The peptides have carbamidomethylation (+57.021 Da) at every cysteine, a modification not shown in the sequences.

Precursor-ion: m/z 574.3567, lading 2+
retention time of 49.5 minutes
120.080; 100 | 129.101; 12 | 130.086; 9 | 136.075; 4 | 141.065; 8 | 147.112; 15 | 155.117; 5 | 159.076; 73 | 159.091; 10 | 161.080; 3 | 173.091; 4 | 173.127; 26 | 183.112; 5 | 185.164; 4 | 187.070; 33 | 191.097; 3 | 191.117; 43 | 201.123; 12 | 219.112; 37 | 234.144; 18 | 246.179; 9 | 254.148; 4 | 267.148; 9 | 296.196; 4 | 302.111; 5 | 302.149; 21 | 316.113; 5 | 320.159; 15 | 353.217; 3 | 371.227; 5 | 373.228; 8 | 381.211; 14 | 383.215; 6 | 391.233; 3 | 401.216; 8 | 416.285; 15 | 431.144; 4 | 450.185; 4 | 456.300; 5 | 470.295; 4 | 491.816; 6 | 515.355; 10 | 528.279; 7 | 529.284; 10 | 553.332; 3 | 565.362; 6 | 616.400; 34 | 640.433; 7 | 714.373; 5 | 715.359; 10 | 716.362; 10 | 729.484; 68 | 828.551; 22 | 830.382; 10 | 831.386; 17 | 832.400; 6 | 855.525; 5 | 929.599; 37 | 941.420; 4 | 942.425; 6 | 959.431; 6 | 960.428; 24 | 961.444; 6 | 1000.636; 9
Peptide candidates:
#1 FATVLTVGIVK | 99%
Modified residues: none
Molecular formula: C55H94N12O14
Calculated mass: 1146.7012 Da
Intensity explained: 58%
Bonds covered: 9 of 10
Protein's organism: Caenorhabditis elegans
Stretches of unproven order: G8-I9
Peaks accounted for: 147.112 [y1]; 246.179 [y2]; 416.285 [y4]; 515.355 [y5]; 616.400 [y6]; 729.484 [y7]; 828.551 [y8]; 929.599 [y9]; 1000.636 [y10]; 219.112 [b2]; 320.159 [b3]; 129.101 [y1-H2O]; 130.086 [y1-NH3]; 456.300 [y9-H2O^2]; 491.816 [y10-H2O^2]; 302.149 [b3-H2O]; 401.216 [b4-H2O]; 191.117 [a2]; 173.091 [internal AT]; 173.127 [internal TV-CO]; 183.112 [internal TV-H2O]; 201.123 [internal TV]; 371.227 [internal LTVG]; 120.080 [immonium F]

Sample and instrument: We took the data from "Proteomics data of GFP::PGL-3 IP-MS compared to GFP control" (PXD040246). Material from Caenorhabditis elegans was analysed. Experimental condition: material: embryos; treatment: heat stress (26 °C); extract: GFP-Trap immunoprecipitation. Proteins were digested with trypsin. Data were collected with HCD fragmentation on Orbitrap Exploris 480.